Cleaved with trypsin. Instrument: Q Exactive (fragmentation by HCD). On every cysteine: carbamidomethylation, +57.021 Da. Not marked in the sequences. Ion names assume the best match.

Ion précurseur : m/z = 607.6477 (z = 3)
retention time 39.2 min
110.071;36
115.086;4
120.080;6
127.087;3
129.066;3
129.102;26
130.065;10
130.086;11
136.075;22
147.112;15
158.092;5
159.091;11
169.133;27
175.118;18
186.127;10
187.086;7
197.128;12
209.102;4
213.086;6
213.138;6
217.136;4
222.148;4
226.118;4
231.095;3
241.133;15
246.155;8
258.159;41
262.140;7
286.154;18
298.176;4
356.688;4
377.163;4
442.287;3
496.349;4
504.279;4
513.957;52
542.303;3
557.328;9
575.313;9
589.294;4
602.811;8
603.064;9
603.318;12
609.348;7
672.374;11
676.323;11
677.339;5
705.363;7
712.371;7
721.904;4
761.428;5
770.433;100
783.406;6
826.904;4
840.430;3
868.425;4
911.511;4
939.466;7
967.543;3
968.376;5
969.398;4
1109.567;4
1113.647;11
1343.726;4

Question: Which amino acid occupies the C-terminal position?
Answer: R = arginine.

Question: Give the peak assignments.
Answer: 175.118 y1 +R; 504.279 y4 +VTE; 575.313 y5 +A; 712.371 y6 +H; 356.688 y6^2; 783.406 y7 +A; 542.303 b5; 705.363 b6 +Y; 868.425 b7 +Y; 939.466 b8 +A; 1109.567 b10 +VA; 158.092 y1-17; 286.154 y2-18; 840.430 a7; 110.071 imm. H; 136.075 imm. Y

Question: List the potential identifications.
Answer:
1. RGLQSYYAVAHAVTER (0.99)